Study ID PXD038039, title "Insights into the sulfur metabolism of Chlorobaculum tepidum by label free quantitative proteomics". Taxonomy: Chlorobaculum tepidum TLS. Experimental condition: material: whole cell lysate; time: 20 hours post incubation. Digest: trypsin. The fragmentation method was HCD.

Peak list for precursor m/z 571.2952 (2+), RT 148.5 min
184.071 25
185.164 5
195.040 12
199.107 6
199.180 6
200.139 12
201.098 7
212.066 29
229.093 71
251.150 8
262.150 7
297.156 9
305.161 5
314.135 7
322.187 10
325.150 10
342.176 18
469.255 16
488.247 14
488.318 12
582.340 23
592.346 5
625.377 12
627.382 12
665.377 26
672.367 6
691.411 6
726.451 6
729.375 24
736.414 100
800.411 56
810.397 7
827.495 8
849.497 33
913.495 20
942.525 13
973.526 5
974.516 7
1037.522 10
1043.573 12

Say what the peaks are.
y2 322.187, y3 469.255, y4 582.340, y5 729.375, y6 800.411, y7 913.495, b2 229.093, b3 342.176, y2-NH3 305.161, y5-CH4SO 665.377, y6-CH4SO 736.414, y7-CH4SO 849.497, b2-NH3 212.066, b3-NH3 325.150, a2 201.098

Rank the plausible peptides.
1. NNIAM(ox)LFFR (99%)

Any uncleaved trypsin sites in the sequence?
None were missed.